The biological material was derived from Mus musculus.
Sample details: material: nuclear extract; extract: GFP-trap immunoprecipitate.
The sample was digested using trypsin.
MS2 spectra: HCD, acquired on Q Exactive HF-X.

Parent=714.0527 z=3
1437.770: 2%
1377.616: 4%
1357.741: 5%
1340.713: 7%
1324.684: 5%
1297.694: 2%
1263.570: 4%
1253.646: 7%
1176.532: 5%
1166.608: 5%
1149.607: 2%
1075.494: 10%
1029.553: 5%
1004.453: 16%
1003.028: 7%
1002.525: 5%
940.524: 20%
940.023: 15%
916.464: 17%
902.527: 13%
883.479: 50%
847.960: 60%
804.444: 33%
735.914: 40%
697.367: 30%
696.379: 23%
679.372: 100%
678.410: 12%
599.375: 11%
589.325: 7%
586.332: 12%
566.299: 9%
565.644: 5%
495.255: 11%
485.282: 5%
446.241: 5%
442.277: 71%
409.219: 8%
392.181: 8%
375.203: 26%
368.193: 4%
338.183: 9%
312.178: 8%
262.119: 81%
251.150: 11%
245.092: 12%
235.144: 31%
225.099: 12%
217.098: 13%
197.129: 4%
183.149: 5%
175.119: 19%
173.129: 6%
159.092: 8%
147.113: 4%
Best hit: FNLASHLPGFFVRPDLGPR [highly likely, 90%]
Mods: none
Molecular formula: C101H150N28O24
Precursor error: -0.7 ppm
Bond coverage: 8 of 18
Residues the ladder does not order: F1-N2, P8-D15, L16-P18
Peak assignments: 175.12 is y1, 225.10 is int(SH), 245.09 is b2-17, 251.15 is int(HL), 262.12 is b2, 338.18 is int(SHL), 375.20 is b3, 409.22 is int(LASH), 442.28 is y4, 446.24 is b4, 589.33 is y16(3+), 679.37 is y12(2+), 735.91 is y13(2+), 804.44 is y14(2+), 847.96 is y15(2+), 883.48 is y16(2+), 940.02 is y17(2+), 940.52 is y17(2+) iso1, 1340.71 is y12-17, 1357.74 is y12
Likely co-fragmented peptide: YVELFLNSTAGASGGAYEHR (3+, m/z 714.68): 312.18 is y2, 392.18 is b3, 1004.45 is y10, 1075.49 is y11, 1176.53 is y12, 1263.57 is y13, 1377.62 is y14